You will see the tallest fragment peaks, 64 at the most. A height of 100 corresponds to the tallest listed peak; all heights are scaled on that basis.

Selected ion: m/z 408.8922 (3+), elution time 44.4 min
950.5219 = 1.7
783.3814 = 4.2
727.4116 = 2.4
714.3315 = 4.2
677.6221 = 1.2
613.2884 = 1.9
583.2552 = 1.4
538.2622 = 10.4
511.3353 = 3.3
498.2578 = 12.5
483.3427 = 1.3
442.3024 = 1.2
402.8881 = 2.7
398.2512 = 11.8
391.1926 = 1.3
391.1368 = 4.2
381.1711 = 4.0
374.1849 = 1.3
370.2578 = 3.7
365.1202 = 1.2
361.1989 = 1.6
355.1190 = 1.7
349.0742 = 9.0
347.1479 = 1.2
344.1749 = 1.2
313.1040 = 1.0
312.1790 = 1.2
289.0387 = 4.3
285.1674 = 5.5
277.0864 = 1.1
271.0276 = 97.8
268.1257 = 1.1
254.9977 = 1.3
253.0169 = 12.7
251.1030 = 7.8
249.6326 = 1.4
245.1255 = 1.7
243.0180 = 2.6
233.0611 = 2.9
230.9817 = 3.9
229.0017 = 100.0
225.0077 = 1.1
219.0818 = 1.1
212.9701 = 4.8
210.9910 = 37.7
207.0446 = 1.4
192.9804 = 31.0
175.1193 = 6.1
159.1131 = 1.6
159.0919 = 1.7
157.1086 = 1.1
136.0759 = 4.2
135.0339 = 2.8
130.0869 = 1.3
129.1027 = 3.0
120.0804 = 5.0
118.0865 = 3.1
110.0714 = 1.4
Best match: RQIITDHRW 90%
Chemical formula: C54H85N19O14; Cleavages seen: 6 of 8; Stretches of unproven order: R1-Q2, R8-W9
What each peak is: 498.2578 = y3, 398.2512 = b3, 285.1674 = b2, 714.3315 = y5, 370.2578 = a3, 511.3353 = b4, 402.8881 = precursor-18^3, 727.4116 = b6, 613.2884 = y4, 159.0919 = imm W, 361.1989 = y2, 110.0714 = imm H, 249.6326 = y3^2, 483.3427 = a4, 344.1749 = y2-17

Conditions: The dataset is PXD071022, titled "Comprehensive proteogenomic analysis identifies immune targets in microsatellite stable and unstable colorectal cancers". Material from Homo sapiens was analysed. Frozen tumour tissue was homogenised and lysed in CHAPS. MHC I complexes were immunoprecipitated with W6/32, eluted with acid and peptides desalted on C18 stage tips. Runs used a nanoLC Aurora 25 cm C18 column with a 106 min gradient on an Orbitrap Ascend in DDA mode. Conditions of this sample: material: primary tumor tissue (colon); clinical group: gastrointestinal stromal tumor; extract: HLA class I peptides (W6/32 immunoprecipitation). Take into account that no protease digestion was applied to these peptides. MS instrument: Orbitrap Ascend.